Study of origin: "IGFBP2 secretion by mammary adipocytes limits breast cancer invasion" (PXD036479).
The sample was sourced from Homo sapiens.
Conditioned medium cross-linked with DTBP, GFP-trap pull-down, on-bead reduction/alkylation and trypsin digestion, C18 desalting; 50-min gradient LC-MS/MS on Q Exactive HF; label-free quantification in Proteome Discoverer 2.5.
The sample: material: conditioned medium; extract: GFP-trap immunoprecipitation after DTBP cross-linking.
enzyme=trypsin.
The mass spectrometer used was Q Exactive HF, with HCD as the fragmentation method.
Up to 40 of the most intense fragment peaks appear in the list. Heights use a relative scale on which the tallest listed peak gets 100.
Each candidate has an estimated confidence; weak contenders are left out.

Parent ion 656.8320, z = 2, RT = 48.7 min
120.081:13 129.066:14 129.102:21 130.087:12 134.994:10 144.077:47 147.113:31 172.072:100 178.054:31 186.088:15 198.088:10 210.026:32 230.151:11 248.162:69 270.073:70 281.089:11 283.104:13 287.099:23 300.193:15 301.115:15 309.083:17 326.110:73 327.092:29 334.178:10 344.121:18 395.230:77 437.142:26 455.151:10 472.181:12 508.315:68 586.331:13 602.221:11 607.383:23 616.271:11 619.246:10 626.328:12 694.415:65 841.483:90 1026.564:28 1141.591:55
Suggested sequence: (carb)-QDGQFSVLFTK
Probability: 0.50
Also possible: none of these [0.50]
Measured neutral mass: 1311.649 Da
Marked peaks:
120.08 F immonium
129.10 y1-H2O
130.09 y1-NH3
144.08 a1
147.11 y1
172.07 b1
186.09 internal-GQ
230.15 y2-H2O
248.16 y2
270.07 b2-NH3
287.10 b2
300.19 internal-SVL
301.12 internal-DGQ
326.11 b3-H2O
327.09 b3-NH3
334.18 internal-FSV
344.12 b3
395.23 y3
455.15 b4-NH3
472.18 b4
508.32 y4
602.22 b5-NH3
607.38 y5
619.25 b5
694.42 y6
841.48 y7
1026.56 y9
1141.59 y10